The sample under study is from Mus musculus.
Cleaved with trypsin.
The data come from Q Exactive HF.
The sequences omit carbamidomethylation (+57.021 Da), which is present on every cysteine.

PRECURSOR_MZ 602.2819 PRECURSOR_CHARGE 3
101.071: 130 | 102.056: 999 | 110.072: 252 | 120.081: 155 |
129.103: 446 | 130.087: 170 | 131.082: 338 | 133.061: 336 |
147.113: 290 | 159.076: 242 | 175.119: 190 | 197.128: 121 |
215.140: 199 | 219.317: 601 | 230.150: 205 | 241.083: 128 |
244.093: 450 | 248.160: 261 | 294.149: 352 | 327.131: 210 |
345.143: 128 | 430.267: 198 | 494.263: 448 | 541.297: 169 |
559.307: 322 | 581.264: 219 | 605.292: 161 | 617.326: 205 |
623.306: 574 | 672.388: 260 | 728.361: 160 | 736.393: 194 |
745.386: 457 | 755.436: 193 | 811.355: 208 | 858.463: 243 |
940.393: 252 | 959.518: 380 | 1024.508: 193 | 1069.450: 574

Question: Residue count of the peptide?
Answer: It has 16 residues.

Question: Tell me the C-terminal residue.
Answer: Residue: lysine (K).

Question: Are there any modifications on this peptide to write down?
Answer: Yes, list oxidation on M15.

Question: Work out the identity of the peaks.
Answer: {"immonium E": 102.056, "immonium H": 110.072, "y1-18": 129.103, "y1-17": 130.087, "a2": 131.082, "y1": 147.113, "b2": 159.076, "y2-64": 230.150, "y2": 294.149, "b4-18": 327.131, "b4": 345.143, "y4-64": 430.267, "y4": 494.263, "y5-64": 559.307, "b6": 581.264, "y5-18": 605.292, "y5": 623.306, "y6-64": 672.388, "y6": 736.393, "b8": 811.355, "b9": 940.393, "b10": 1069.450}

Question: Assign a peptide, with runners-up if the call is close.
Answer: ASGEHVTEEEIESLM[Oxidation]K
Assignment confidence: 99%

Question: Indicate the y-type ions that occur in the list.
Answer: y1, y2, y4, y5 and y6.

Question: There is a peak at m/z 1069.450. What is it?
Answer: Ion: b10. m/z: 1069.450. Corresponds to the first 10 residues (ASGEHVTEEE), charge 1+.

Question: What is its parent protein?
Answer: Troponin C, skeletal muscle (Tnnc2, P20801), residues 122 to 137.